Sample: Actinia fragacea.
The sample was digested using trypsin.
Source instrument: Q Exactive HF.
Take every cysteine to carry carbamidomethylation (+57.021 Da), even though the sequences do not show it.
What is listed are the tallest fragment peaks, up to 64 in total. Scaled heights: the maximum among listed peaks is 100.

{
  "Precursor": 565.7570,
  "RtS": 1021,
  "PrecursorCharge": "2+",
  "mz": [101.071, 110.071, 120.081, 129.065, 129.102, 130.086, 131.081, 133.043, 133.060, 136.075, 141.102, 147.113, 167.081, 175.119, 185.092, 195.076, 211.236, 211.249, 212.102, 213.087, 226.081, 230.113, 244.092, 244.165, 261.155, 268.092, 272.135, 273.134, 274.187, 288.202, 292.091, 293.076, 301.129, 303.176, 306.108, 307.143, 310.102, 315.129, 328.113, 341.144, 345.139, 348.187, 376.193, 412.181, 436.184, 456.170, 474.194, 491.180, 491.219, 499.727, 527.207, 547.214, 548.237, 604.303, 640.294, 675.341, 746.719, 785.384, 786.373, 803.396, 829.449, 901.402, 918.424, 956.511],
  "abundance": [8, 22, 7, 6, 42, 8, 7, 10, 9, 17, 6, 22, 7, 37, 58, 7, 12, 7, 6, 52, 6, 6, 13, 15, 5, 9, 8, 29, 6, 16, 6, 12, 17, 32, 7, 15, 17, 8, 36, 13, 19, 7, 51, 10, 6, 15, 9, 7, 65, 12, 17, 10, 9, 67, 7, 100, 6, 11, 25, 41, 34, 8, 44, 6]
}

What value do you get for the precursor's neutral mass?
Subtract 1.00728 from the m/z and multiply the result by 2: 1129.499 Da.

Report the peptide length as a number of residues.
Peptide length = 10 residues.

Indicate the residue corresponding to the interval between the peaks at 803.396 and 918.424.
Subtraction gives 115.028, which matches the residue mass of aspartate (D) (115.027).

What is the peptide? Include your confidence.
#1 DPDQAIDSNR - 0.99

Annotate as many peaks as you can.
175.119	y(1)
376.193	y(3)
491.219	y(4)
604.303	y(5)
675.341	y(6)
803.396	y(7)
918.424	y(8)
213.087	b(2)
328.113	b(3)
456.170	b(4)
527.207	b(5)
640.294	b(6)
272.135	y(2)-NH3
474.194	y(4)-NH3
785.384	y(7)-H2O
786.373	y(7)-NH3
901.402	y(8)-NH3
499.727	y(9)-NH3²⁺
195.076	b(2)-H2O
310.102	b(3)-H2O
185.092	a(2)
244.092	int DQ
315.129	int DQA
341.144	int PDQ
412.181	int PDQA
101.071	Q immonium

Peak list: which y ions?
y1, y3, y4, y5, y6, y7 and y8.

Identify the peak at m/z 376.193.
Assignment for m/z 376.193: y(3), i.e. the last 3 residues (SNR), charge 1+.